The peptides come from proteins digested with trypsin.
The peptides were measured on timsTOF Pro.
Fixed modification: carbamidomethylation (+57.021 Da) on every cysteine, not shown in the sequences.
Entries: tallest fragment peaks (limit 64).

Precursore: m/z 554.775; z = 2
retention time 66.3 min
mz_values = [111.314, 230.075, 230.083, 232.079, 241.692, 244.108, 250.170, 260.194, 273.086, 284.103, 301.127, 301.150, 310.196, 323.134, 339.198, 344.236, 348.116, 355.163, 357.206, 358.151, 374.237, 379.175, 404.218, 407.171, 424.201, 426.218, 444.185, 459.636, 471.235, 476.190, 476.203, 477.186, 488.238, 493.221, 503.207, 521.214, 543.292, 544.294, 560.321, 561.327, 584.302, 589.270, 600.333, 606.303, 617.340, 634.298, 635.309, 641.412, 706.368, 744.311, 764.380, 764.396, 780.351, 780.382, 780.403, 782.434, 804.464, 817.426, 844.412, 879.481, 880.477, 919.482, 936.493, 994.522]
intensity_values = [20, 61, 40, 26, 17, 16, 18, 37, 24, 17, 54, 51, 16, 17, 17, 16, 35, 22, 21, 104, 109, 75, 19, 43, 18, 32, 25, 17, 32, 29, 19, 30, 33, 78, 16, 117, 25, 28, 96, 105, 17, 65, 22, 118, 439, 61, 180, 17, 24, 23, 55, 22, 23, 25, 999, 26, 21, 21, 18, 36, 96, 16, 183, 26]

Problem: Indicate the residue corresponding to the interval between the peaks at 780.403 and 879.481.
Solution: The step is 99.078; valine (V) has residue mass 99.068 and matches it.

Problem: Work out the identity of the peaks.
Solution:
y2 +LK 260.19
y3 +N 374.24
y4 +W 560.32
y5 +G 617.34
y6 +Y 780.40
y7 +V 879.48
y8 +G 936.49
b3 +DGG 230.08
y3-NH3 357.21
y4-NH3 543.29
y8-NH3 919.48
int. GW 244.11
int. WN 301.13
int. GWN 358.15
int. YGW 407.17
int. GWNL 471.24
int. YGWN 521.21

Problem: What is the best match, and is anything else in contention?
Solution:
  DGGVYGWNLK (prob. 99%)

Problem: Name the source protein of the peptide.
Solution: Dolichol-phosphate mannosyltransferase (dpm1, O14466), residues 128 to 137.

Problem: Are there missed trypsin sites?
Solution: None.

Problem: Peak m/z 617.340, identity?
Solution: The peak at m/z 617.340 is assigned to y5, which represents the last 5 residues (GWNLK), charge 1+.

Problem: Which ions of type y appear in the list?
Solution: y2, y3, y4, y5, y6, y7 and y8.